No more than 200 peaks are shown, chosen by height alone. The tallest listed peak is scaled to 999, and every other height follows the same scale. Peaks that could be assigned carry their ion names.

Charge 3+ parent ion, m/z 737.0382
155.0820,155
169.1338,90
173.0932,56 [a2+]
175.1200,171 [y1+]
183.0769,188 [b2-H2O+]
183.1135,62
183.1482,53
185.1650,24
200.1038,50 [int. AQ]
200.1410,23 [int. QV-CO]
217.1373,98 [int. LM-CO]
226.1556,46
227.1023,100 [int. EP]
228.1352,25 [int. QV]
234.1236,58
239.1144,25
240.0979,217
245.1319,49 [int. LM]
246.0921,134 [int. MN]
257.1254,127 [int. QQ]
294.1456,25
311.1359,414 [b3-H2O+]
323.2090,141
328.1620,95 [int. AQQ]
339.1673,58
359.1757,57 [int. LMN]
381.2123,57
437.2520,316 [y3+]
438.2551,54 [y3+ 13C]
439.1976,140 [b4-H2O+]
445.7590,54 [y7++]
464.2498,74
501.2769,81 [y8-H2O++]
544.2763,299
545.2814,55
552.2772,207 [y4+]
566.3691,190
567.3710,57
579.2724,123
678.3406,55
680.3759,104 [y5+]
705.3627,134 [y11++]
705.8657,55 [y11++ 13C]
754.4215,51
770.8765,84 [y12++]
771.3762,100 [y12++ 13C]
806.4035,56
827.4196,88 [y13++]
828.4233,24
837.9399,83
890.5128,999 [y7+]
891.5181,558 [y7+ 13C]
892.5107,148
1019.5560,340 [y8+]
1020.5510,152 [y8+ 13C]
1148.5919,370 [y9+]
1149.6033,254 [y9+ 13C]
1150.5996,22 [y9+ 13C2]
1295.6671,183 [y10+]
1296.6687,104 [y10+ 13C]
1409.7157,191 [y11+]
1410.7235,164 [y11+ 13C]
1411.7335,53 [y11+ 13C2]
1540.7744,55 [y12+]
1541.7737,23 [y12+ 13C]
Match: EAQQVLMNFEEPLKDYVR [firm]
Modifications: none
Monoisotopic mass: 2208.0885 Da
Explained intensity: 74%
Neutral mass: 2208.093 Da

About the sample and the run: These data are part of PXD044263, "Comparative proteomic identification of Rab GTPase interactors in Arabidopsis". Derived from Arabidopsis thaliana. Sample details: strain: Col-0; material: roots; treatment: naphthyl acetic acid; dose: 5 µM; time: 3 days after treatment (17 days growth); medium: 0.3x Murashige and Skoog, 1% sucrose, liquid; extract: anti-GFP co-immunoprecipitation of crosslinked microsomes. Proteins were digested with trypsin. Data acquired on Q Exactive.